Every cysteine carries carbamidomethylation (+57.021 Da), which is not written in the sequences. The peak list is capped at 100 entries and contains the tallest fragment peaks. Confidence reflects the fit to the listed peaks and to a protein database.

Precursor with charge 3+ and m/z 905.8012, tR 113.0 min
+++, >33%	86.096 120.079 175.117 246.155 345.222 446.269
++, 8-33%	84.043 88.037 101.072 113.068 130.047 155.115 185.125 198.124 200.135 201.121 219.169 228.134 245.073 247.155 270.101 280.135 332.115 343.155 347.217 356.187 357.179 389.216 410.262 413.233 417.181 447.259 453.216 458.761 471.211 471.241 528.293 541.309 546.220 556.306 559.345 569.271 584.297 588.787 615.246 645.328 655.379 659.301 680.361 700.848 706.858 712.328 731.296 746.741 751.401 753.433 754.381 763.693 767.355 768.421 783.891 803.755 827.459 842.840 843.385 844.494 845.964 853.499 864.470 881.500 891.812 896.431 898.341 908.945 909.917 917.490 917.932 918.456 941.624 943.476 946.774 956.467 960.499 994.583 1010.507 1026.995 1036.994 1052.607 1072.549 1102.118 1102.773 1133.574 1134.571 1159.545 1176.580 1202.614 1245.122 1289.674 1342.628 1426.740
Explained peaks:
mz,ion
246.155,y2
446.269,y4
86.096,Imm-L/I
345.222,y3
175.117,y1
768.421,b7
200.135,a2
559.345,y5
228.134,b2
584.297,b5
471.211,b4
881.500,b8
1176.580,y10
917.932,y16(2+)
556.306,a5
645.328,y11(2+)
84.043,Imm-E-H2O
864.470,b8-NH3
994.583,b9
1426.740,b13
1289.674,y11
413.233,DIIA internal
960.499,y8
1159.545,y10-NH3
908.945,y16-H2O(2+)
827.459,y7-H2O
356.187,b3
588.787,y10(2+)
767.355,y13(2+)
700.848,y12-H2O(2+)
680.361,b6-NH3
751.401,b7-NH3
943.476,y8-NH3
453.216,b4-H2O
Proposed sequence: NLQDIIAILGMDELSEDDK(carb)LTVAR
Reliability: 90%
Formula: C115H195N31O42S
Monoisotopic mass: 2714.3797 Da
Explained intensity: 44%
Bond coverage: 16 of 23
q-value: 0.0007
Residues the ladder does not order: N1-L2, I6-A7, G10-M11, D12-E13, S15-E16, D17-K19

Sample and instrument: The specimen is from Morus alba. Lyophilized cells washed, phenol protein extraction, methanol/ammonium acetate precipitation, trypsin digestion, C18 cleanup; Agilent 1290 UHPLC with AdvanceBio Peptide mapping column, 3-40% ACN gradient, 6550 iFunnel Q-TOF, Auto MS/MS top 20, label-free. Recorded for this sample: material: suspension culture cells; extract: total protein, phenol extraction, tryptic digest. Proteins were digested with trypsin. Run on 6550 iFunnel Q-TOF LC/MS, fragmented with CID.